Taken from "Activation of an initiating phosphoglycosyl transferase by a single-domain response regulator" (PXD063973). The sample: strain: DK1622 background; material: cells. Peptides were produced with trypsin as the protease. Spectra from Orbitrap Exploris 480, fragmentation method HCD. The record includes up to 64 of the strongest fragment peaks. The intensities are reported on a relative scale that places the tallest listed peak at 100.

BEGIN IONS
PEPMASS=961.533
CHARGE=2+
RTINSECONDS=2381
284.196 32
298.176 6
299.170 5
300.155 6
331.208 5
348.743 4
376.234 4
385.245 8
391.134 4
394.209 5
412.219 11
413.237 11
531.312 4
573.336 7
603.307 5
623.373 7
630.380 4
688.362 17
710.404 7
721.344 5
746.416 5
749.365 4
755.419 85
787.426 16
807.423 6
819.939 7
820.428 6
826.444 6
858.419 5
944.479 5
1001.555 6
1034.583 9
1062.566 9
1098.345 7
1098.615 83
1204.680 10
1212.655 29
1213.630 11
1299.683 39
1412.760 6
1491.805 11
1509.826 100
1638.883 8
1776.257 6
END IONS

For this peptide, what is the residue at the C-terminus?
Arginine (R).

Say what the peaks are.
b(3) (284.196); int PLS (298.176); y(3) (331.208); a(4) (385.245); int PLSN (412.219); b(4) (413.237); y(5) (573.336); b(6) (623.373); y(6) (688.362); b(7) (710.404); y(14)-H2O++ (746.416); y(14)++ (755.419); y(7) (787.426); b(8)-NH3 (807.423); y(15)++ (819.939); y(9) (1001.555); y(10) (1098.615); y(11) (1212.655); y(12) (1299.683); y(13) (1412.760); y(14)-H2O (1491.805); y(14) (1509.826); y(15) (1638.883)

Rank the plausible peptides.
  GLLEPLSNPTLVDELVGR | near certain, 99%

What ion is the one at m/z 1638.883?
m/z 1638.883 corresponds to y(15), i.e. the last 15 residues (EPLSNPTLVDELVGR), charge 1+.

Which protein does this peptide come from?
DNA alkylation repair protein (MXAN_6290, Q1CYV7), residues 192 to 209.

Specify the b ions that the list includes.
b3, b4, b6 and b7.

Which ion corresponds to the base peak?
m/z: 1509.826 | Ion: y(14) | Description: the last 14 residues (PLSNPTLVDELVGR), charge 1+